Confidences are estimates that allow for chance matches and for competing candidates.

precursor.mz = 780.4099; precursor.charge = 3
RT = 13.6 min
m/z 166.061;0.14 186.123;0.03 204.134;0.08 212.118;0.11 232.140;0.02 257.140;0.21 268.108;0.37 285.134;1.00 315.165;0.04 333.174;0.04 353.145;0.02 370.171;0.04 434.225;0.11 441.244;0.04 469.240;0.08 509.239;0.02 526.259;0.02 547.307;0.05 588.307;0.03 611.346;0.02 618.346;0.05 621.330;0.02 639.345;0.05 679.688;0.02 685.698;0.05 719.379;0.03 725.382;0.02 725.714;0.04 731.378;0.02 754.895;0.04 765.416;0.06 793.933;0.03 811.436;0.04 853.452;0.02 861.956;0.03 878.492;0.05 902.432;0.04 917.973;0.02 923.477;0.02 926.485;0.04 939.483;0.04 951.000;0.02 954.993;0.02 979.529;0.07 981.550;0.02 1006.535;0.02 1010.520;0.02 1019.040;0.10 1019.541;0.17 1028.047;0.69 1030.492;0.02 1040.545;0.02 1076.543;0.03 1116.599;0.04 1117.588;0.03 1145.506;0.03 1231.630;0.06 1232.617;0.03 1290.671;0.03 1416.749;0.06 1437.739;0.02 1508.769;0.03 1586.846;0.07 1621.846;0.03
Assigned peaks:
186.123 y2-H2O
204.134 y2
257.140 a2
285.134 b2
315.165 y3-H2O
333.174 y3
370.171 int(PGTN)
434.225 y4
469.240 int(PGTNV)
526.259 int(PGTNVG)
547.307 y5
618.346 y6
685.698 y20+++
731.378 b14++
765.416 y7
793.933 y15++
878.492 y8
923.477 b9
951.000 y18++
979.529 y9
1019.040 y20-H2O++
1019.541 y20-NH3++
1028.047 y20++
1116.599 y10
1231.630 y11
1416.749 y13
1586.846 y15
Likeliest peptide: FHPGTNVGIGKDHTLFALTEGK
Confidence in the match: near certain
Molecular formula: C106H163N29O31
Monoisotopic mass: 2338.2070 Da
Precursor mass error: +0.4 ppm
Share of listed intensity explained: 67%
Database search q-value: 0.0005
Observed mass: 2338.208 Da
Residues whose order the peaks leave open: F1-H2, P3-G4, T5-V7, G8-I9, G10-K11, G21-K22

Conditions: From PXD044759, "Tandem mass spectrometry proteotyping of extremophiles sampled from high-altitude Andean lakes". Cells grown in liquid culture; proteins loaded on SP3 beads, reduced, alkylated and trypsin-digested; peptides analysed by shotgun LC-MS/MS on a Q Exactive HF. The sample: organism: unclassified Chromatiaceae bacterium; strain: isolate SS13; material: cells. Proteolytic enzyme: trypsin. Instrument | Q Exactive HF.